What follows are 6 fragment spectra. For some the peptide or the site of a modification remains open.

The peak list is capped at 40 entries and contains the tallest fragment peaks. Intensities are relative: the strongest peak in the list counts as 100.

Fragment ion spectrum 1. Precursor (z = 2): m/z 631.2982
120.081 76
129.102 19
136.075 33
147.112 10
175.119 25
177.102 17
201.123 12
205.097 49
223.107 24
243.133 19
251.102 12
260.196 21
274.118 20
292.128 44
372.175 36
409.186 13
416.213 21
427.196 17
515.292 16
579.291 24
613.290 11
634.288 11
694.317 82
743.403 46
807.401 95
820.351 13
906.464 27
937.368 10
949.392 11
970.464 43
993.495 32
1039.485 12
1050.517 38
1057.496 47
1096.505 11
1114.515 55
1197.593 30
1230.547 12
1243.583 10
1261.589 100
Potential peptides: {"FGSYLDEM[Oxidation]KR": "high"}
Mods: oxidation on M8
Elemental formula: C55H84N14O18S
Calculated mass: 1260.5809 Da
Order not fixed by the main ion series: E7-K9
Peak identities: immonium F (120.081) | immonium Y (136.075) | y1+ (175.119) | a2+ (177.102) | b2+ (205.097) | int SY-CO (223.107) | int SY (251.102) | b3-H2O+ (274.118) | b3+ (292.128) | y4-CH4SO+ (515.292) | y4+ (579.291) | y5+ (694.317) | y6-CH4SO+ (743.403) | y6+ (807.401) | y7-CH4SO+ (906.464) | y7+ (970.464) | y8-CH4SO+ (993.495) | y8-H2O+ (1039.485) | y9-CH4SO+ (1050.517) | y8+ (1057.496) | y9-H2O+ (1096.505) | y9+ (1114.515) | precursor+ (1261.589)

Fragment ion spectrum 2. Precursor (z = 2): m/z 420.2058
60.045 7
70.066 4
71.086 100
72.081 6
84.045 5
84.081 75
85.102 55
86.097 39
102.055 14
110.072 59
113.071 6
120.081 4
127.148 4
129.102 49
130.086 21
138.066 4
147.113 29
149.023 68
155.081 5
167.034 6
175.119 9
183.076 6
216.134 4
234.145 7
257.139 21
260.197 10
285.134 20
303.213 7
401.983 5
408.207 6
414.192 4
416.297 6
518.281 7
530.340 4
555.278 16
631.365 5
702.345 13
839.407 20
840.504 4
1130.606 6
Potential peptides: {"HFFSSSK": "high"}
Mods: none
Elemental formula: C39H54N10O11
Calculated mass: 838.3974 Da
Order not fixed by the main ion series: none
Peak identities: immonium S (60.045) | immonium K-NH3 (84.081) | immonium H (110.072) | immonium F (120.081) | y1-H2O+ (129.102) | y1-NH3+ (130.086) | y1+ (147.113) | y2-H2O+ (216.134) | y2+ (234.145) | a2+ (257.139) | b2+ (285.134) | y4+ (408.207) | b3-H2O+ (414.192) | y5+ (555.278) | y6+ (702.345) | precursor+ (839.407)

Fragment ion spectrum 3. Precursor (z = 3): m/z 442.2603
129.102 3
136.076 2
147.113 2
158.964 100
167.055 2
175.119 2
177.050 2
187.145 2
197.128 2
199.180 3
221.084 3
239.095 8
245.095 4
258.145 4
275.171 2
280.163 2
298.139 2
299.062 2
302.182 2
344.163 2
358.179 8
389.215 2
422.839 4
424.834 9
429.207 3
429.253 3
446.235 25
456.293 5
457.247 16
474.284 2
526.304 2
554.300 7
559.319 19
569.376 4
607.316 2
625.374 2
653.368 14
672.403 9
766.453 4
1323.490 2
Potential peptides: {"VPM[Oxidation]LPVLIGNQK": "high"}
Mods: oxidation on M3
Elemental formula: C60H105N15O16S
Calculated mass: 1323.7584 Da
Order not fixed by the main ion series: V1-P2
Peak identities: y1-H2O+ (129.102) | y1+ (147.113) | b2+ (197.128) | y2-NH3+ (258.145) | y2+ (275.171) | y5++ (280.163) | b3+ (344.163) | int PM[Oxidation]L (358.179) | y3+ (389.215) | y4-NH3+ (429.207) | a4+ (429.253) | y4+ (446.235) | b4+ (457.247) | a5+ (526.304) | b5+ (554.300) | y5+ (559.319) | a6+ (625.374) | b6+ (653.368) | y6+ (672.403) | b7+ (766.453)

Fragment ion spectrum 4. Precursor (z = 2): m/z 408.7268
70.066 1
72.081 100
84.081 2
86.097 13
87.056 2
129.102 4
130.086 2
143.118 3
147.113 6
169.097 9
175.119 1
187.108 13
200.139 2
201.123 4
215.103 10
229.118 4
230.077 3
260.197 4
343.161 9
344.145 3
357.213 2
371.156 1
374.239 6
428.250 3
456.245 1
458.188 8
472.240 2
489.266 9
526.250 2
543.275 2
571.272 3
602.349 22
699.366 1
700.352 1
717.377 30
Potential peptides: {"VDLDNIK": "medium", "VDIDNIK": "very low"}
Peak identities (top candidate): immonium V (72.081) | immonium K-NH3 (84.081) | immonium L/I (86.097) | immonium N (87.056) | y1-H2O+ (129.102) | y1-NH3+ (130.086) | y1+ (147.113) | a2+ (187.108) | int DL-CO (201.123) | b2+ (215.103) | int DL (229.118) | int DN (230.077) | y2+ (260.197) | int LDN (343.161) | int DLD (344.145) | y3-NH3+ (357.213) | y3+ (374.239) | int LDNI (456.245) | int DLDN (458.188) | y4-NH3+ (472.240) | y4+ (489.266) | y5+ (602.349) | y6-H2O+ (699.366) | y6-NH3+ (700.352) | y6+ (717.377)

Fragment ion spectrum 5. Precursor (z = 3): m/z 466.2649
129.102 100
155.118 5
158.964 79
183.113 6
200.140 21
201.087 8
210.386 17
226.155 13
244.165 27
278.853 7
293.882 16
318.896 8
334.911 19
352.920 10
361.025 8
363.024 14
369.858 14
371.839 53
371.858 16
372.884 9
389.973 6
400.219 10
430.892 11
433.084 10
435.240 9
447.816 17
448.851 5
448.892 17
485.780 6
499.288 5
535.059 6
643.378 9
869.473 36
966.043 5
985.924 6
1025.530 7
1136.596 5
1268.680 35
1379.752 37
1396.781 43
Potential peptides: {"KAEAKPEAEAKPK": "high"}
Mods: none
Elemental formula: C61H105N17O20
Calculated mass: 1395.7722 Da
Order not fixed by the main ion series: E3-A4, P6-E7, A8-A10, P12-K13
Peak identities: y1-H2O+ (129.102) | b2-NH3+ (183.113) | b2+ (200.140) | y2-H2O+ (226.155) | y2+ (244.165) | b4+ (400.219) | y8++ (435.240) | y9++ (499.288) | y6+ (643.378) | y8+ (869.473) | b10+ (1025.530) | b11-NH3+ (1136.596) | y12+ (1268.680) | precursor+ (1396.781)

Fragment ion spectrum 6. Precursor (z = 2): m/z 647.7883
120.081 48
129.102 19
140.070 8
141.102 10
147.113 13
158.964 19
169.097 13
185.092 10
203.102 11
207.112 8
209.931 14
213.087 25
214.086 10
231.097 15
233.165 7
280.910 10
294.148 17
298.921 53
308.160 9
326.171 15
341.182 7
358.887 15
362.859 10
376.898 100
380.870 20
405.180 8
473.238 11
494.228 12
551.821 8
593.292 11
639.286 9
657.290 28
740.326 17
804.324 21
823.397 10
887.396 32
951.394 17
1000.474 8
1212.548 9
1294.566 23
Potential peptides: {"ETLFM[Oxidation]YAEM[Oxidation]K": "high"}
Mods: oxidation on M5 and oxidation on M9
Elemental formula: C57H87N11O19S2
Calculated mass: 1293.5621 Da
Order not fixed by the main ion series: E1-T2, A7-E8
Peak identities: immonium F (120.081) | y1-H2O+ (129.102) | y1+ (147.113) | a2+ (203.102) | b2-H2O+ (213.087) | b2+ (231.097) | y2+ (294.148) | b3-H2O+ (326.171) | y3-H2O+ (405.180) | b4-H2O+ (473.238) | y4+ (494.228) | y5-CH4SO+ (593.292) | y5+ (657.290) | y6-CH4SO+ (740.326) | y6+ (804.324) | y7-CH4SO+ (887.396) | y7+ (951.394) | y8-CH4SO+ (1000.474) | precursor+ (1294.566)

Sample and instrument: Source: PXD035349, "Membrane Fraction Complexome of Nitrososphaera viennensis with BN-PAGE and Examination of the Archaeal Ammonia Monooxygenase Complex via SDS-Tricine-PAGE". Source organism: Nitrososphaera viennensis EN76. Enzymatic digestion was performed using trypsin. Acquisition instrument: Q Exactive HF. Fragment peaks have been charge-reduced to 1+ wherever their charge could be determined.